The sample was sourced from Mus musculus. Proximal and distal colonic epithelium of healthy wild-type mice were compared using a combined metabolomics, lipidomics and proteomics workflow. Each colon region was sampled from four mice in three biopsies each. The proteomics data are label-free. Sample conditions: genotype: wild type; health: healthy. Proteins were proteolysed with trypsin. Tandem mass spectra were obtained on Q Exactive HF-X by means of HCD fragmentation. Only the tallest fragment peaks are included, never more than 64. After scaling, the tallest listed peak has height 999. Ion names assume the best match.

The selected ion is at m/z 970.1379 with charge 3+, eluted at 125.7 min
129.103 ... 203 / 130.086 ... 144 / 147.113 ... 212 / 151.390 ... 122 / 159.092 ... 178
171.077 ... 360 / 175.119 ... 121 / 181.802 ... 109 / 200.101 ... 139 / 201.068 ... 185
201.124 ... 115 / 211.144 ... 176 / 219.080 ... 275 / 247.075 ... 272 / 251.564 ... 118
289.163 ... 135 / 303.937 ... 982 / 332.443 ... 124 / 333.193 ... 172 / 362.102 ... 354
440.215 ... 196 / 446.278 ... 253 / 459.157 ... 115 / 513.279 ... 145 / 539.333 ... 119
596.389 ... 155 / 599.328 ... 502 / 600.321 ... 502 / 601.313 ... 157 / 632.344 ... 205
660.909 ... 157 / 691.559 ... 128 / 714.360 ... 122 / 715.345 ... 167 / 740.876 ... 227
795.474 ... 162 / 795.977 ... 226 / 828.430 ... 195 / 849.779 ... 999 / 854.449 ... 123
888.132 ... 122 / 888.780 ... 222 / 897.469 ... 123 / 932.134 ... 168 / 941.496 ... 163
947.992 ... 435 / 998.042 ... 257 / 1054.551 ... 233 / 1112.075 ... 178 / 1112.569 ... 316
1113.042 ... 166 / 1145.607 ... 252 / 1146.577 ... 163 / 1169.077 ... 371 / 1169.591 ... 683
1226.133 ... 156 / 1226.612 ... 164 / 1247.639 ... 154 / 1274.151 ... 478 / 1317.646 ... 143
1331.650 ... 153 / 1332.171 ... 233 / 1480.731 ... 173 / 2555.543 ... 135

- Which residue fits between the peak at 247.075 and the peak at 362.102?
  The gap is 115.027, which matches aspartate (D), residue mass 115.027.

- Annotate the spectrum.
  147.113: y1; 333.193: y2; 446.278: y3; 632.344: y5; 1480.731: y13; 740.876: y13 2+; 897.469: y16 2+; 947.992: y17 2+; 1054.551: y19 2+; 1112.075: y20 2+; 1169.077: y21 2+; 1274.151: y23 2+; 849.779: y23 3+; 1331.650: y24 2+; 247.075: b2; 362.102: b3; 459.157: b4; 129.103: y1-H2O; 130.086: y1-NH3; 219.080: a2; 440.215: internal DPLN; 159.092: imm(W); 1112.569: y20 2+ M+1

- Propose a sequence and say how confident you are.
  N[Deamidated]MDPLNDNVTSLLNASSDKFVADLWK
Conf.: 0.98